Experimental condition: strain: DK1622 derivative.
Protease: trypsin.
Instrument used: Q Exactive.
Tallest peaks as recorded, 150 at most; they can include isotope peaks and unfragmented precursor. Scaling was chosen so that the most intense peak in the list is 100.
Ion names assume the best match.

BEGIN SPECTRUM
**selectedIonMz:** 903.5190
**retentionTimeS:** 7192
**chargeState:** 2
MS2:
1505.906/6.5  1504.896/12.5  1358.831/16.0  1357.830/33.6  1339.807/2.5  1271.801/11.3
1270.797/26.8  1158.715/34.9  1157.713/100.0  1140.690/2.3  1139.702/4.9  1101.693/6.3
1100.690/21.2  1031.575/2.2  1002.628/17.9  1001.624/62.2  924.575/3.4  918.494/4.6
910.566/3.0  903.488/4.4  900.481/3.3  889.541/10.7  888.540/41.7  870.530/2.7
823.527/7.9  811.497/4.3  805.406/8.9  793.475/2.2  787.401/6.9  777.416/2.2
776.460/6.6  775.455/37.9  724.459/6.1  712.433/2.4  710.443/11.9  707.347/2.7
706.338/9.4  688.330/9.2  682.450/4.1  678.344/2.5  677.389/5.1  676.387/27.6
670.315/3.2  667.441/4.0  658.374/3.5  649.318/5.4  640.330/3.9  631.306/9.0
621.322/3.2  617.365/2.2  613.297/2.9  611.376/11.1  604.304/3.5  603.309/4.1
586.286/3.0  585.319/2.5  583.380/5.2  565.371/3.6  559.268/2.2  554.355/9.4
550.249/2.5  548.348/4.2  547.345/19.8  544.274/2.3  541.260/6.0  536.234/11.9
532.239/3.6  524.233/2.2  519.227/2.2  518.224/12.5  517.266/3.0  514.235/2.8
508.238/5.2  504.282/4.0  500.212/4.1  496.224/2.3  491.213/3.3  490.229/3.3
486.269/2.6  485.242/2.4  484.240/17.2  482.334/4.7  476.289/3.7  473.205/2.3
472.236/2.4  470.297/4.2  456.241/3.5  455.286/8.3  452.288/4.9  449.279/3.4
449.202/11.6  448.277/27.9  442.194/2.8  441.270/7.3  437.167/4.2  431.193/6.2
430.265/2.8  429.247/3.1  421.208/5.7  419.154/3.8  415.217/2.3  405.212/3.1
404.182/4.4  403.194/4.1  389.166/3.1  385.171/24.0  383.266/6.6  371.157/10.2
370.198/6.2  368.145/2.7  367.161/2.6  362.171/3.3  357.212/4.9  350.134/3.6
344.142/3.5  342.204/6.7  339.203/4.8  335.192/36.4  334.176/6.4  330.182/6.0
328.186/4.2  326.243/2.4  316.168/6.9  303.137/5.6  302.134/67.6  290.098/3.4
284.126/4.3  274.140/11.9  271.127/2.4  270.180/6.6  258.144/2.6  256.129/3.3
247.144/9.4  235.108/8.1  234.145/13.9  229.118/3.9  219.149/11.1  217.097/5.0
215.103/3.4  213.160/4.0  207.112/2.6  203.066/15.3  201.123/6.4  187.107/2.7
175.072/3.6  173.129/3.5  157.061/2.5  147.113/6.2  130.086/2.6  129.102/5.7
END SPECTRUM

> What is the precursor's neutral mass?
That works out to 1805.023 Da: (m/z − 1.00728) × 2.

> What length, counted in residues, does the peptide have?
17 amino acid residues.

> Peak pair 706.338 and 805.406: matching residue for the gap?
The two peaks differ by 99.068; this matches valine (V), residue mass 99.068.

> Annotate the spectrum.
y1 +K at 147.11 | y2 +S at 234.15 | y3 +T at 335.19 | y4 +L at 448.28 | y5 +V at 547.35 | y6 +E at 676.39 | y7 +V at 775.46 | y8 +L at 888.54 | y9 +L at 1001.62 | y10 +V at 1100.69 | y11 +G at 1157.71 | y12 +L at 1270.80 | y13 +S at 1357.83 | y14 +F at 1504.90 | b2 +SD at 203.07 | b3 +V at 302.13 | b4 +F at 449.20 | b5 +S at 536.23 | b6 +L at 649.32 | b7 +G at 706.34 | b8 +V at 805.41 | b9 +L at 918.49 | b10 +L at 1031.58 | y1-H2O at 129.10 | y1-NH3 at 130.09 | y4-H2O at 430.27 | y6-H2O at 658.37 | y8-H2O at 870.53 | y11-H2O at 1139.70 | y11-NH3 at 1140.69 | y13-H2O at 1339.81 | y15-H2O 2+ at 793.48 | b3-H2O at 284.13 | b4-H2O at 431.19 | b5-H2O at 518.22 | b6-H2O at 631.31 | b7-H2O at 688.33 | b8-H2O at 787.40 | b9-H2O at 900.48 | a2 at 175.07 | a3 at 274.14 | a4 at 421.21 | a5 at 508.24 | a6 at 621.32 | a7 at 678.34 | a8 at 777.42 | internal SL-CO at 173.13 | internal DV-CO at 187.11 | internal SL at 201.12 | internal FS-CO at 207.11 | internal VL at 213.16 | internal DV at 215.10 | internal FS-H2O at 217.10 | internal VF-CO at 219.15 | internal VE at 229.12 | internal FS at 235.11 | internal VF at 247.14 | internal SLG at 258.14 | internal LGV at 270.18 | internal VFS-H2O at 316.17 | internal VLL at 326.24 | internal VEV at 328.19 | internal VFS at 334.18 | internal LVE at 342.20 | internal SLGV at 357.21 | internal DVF at 362.17 | internal LGVL at 383.27 | internal FSLG at 405.21 | internal LVEV at 441.27 | internal LLVE at 455.29 | b3 iso1 at 303.14 | y4 iso1 at 449.28 | b5-H2O iso1 at 519.23 | y5 iso1 at 548.35 | y6 iso1 at 677.39 | b7 iso1 at 707.35 | y7 iso1 at 776.46 | y8 iso1 at 889.54 | y9 iso1 at 1002.63 | y10 iso1 at 1101.69 | y11 iso1 at 1158.72 | y12 iso1 at 1271.80 | y13 iso1 at 1358.83 | y14 iso1 at 1505.91

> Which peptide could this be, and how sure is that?
SDVFSLGVLLVEVLTSK
Match confidence: 0.99

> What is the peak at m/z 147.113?
m/z 147.113 corresponds to y1, i.e. the last residue (K), charge 1+.